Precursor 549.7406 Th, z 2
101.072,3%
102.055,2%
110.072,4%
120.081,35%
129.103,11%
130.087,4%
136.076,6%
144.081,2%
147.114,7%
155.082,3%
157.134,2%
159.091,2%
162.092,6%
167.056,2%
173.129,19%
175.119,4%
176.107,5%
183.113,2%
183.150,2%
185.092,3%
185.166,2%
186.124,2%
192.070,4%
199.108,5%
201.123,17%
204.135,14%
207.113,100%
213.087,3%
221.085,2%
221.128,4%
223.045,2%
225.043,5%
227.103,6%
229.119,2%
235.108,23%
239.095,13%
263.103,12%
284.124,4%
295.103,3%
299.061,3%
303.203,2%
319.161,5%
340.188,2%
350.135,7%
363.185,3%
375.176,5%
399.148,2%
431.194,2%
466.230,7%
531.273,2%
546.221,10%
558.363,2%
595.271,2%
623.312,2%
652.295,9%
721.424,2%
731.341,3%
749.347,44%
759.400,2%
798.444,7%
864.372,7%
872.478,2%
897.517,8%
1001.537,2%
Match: SFDPGEFDGK
Probability correct: 0.99
Modifications: none
Bond coverage: 8 of 9
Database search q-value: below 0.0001
From protein: Uncharacterized protein YbfG (ybfG, O31447)
Position in protein: 235-244
Protein's organism: Bacillus subtilis
Fragment matches:
| m/z | ion |
|---|---|
| 102.055 | imm(E) |
| 120.081 | imm(F) |
| 129.103 | y1-H2O+ |
| 130.087 | y1-NH3+ |
| 147.114 | y1+ |
| 155.082 | int. PG |
| 185.092 | int. DP-CO |
| 186.124 | y2-H2O+ |
| 204.135 | y2+ |
| 207.113 | a2+ |
| 213.087 | int. DP |
| 235.108 | b2+ |
| 263.103 | int. FD |
| 284.124 | int. PGE |
| 319.161 | y3+ |
| 350.135 | b3+ |
| 375.176 | y7++ |
| 399.148 | int. DPGE |
| 431.194 | int. PGEF |
| 466.230 | y4+ |
| 546.221 | int. PGEFD |
| 595.271 | y5+ |
| 652.295 | y6+ |
| 731.341 | y7-H2O+ |
| 749.347 | y7+ |
| 864.372 | y8+ |

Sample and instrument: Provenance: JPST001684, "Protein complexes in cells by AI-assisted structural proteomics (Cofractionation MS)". Sample species: Bacillus subtilis subsp. subtilis str. 168. Sample details: strain: 168. Digested with trypsin. Analysis was carried out on Q Exactive.